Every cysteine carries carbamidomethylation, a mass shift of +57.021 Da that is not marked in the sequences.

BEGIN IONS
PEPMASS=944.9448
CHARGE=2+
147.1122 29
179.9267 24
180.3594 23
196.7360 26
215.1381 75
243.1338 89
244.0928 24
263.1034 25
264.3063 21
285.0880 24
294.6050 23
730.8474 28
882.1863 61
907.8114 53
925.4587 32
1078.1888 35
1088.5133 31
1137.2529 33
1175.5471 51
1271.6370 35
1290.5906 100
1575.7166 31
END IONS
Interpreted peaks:
  1290.5906 y11
  243.1338 b2
  215.1381 a2
  1175.5471 y10
  925.4587 y8
  1088.5133 y9
  1575.7166 y14
  147.1122 y1
  730.8474 y13^2
  263.1034 internal FD
  244.0928 internal ADG
Proposed peptides:
#1 ELADGIDSYTFDASEKK [near certain, 99%]
Modified residues: none
Molecular formula: C82H125N19O32
Precursor error: +0.7 ppm
Explained intensity: 59%
Source protein: Dipeptidyl-peptidase-4 (SAMN05444388_101522, A0A1M5GQZ5)
Protein positions: 86-102
Measured neutral mass: 1887.875 Da

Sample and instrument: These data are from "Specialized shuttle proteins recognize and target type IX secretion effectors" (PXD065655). The origin of the sample is Flavobacterium johnsoniae. Experimental condition: strain: CJ1827 (streptomycin-resistant derivative of ATCC 17061); material: cell lysate; medium: Casitone Yeast Extract (CYE); extract: anti-GFP co-immunoprecipitation after DSSO cross-linking. Proteolysis: trypsin. Data were collected on Q Exactive Plus. Processing: isotope clusters collapsed and converted to charge 1; other peaks left as measured.